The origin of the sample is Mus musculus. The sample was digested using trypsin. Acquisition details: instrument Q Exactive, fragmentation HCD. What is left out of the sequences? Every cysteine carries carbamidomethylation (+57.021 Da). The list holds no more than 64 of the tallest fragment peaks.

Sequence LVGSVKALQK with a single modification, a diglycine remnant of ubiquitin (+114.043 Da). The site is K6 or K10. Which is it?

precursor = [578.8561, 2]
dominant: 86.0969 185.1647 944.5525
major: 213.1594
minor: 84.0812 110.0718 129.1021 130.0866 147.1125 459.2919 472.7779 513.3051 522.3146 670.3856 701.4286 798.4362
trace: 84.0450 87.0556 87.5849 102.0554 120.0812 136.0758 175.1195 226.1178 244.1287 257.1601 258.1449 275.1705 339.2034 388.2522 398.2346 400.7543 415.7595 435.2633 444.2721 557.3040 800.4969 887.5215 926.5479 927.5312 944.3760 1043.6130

The site is K6: LVGSVK[GG]ALQK. Agreement with y1 at 147.1125, y3 at 388.2522 and y4 at 459.2919 is found for K6 but not for K10.

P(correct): 99%
Fragment assignments: 84.0450 [imm. Q-NH3]; 84.0812 [imm. K-NH3]; 86.0969 [imm. L/I]; 129.1021 [y1-H2O]; 130.0866 [y1-NH3]; 147.1125 [y1]; 185.1647 [a2]; 213.1594 [b2]; 226.1178 [int VGS-H2O]; 244.1287 [int VGS]; 257.1601 [y2-H2O]; 258.1449 [y2-NH3]; 275.1705 [y2]; 339.2034 [b4-H2O]; 388.2522 [y3]; 400.7543 [y6++]; 435.2633 [y7-H2O++]; 444.2721 [y7++]; 459.2919 [y4]; 472.7779 [y8++]; 513.3051 [y9-H2O++]; 522.3146 [y9++]; 701.4286 [y5]; 800.4969 [y6]; 887.5215 [y7]; 926.5479 [y8-H2O]; 927.5312 [y8-NH3]; 944.5525 [y8]; 1043.6130 [y9]